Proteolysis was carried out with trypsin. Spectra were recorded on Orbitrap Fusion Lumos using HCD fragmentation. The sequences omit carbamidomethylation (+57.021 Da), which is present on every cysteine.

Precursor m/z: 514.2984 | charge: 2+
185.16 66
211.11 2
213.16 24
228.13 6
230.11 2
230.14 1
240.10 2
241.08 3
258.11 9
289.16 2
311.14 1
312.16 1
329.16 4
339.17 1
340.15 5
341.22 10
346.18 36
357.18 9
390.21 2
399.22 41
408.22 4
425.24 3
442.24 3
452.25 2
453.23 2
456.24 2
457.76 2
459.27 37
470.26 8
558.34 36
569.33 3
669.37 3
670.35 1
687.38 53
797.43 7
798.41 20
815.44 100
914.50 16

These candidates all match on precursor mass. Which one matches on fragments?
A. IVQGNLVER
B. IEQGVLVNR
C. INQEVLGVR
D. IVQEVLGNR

Pick D, IVQEVLGNR. b and y ions matched in the spectrum: 7 for A, 3 for B, 3 for C and 14 for D.

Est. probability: 0.99
Marked peaks:
ion	m/z
y7	815.44
a2	185.16
y6	687.38
y7-H2O++	399.22
y4	459.27
y3	346.18
y5	558.34
b2	213.16
y7-NH3	798.41
y8	914.50
b3	341.22
int QE	258.11
int VQE	357.18
b4	470.26
y7-H2O	797.43
int VQ	228.13
y7++	408.22
y3-NH3	329.16
y4-NH3	442.24
y6-H2O	669.37
b5	569.33
y8++	457.76
int QE-CO	230.11
b4-NH3	453.23
int QE-H2O	240.10
y2	289.16
int VQEV	456.24
b4-H2O	452.25
y6-NH3	670.35
int VQE-H2O	339.17
y4++	230.14